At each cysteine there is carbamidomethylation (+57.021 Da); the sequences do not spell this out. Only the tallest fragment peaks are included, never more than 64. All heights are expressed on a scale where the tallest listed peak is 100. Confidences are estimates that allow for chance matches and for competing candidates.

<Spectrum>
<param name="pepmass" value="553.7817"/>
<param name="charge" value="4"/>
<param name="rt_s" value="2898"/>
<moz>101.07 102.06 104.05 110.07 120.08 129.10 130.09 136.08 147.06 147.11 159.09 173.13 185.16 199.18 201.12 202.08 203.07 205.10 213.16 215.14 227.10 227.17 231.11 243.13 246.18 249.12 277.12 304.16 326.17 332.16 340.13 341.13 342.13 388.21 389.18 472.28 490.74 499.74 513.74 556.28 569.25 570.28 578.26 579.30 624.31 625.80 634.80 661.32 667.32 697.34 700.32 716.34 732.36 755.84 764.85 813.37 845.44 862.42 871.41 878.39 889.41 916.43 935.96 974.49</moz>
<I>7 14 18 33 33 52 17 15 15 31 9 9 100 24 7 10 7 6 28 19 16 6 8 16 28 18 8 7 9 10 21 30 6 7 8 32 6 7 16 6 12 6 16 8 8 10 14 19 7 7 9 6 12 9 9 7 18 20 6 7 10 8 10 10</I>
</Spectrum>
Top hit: VIEFSSRPGQHELMEPEVK
Chance of being right: 99%
Precursor mass error: -0.8 ppm | Intensity explained: 60% | Bond coverage: 11 of 18 | Observed mass: 2211.098 Da
Fragment ions: 147.11 y1 | 246.18 y2 | 472.28 y4 | 732.36 y6 | 845.44 y7 | 974.49 y8 | 556.28 y9++ | 697.34 y12++ | 862.42 y15++ | 935.96 y16++ | 624.31 y16+++ | 667.32 y17+++ | 213.16 b2 | 129.10 y1-H2O | 130.09 y1-NH3 | 185.16 a2 | 215.14 int IE-CO | 227.10 int EP | 243.13 int IE | 249.12 int EF-CO | 277.12 int EF | 326.17 int PEV | 101.07 Imm-Q | 102.06 Imm-E | 104.05 Imm-M | 110.07 Imm-H | 120.08 Imm-F

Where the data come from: Species of origin: Homo sapiens. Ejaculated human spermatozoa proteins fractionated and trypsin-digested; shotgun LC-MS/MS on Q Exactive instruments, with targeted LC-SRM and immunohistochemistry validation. Recorded for this sample: material: ejaculated spermatozoa. Note that fragmentation was by HCD.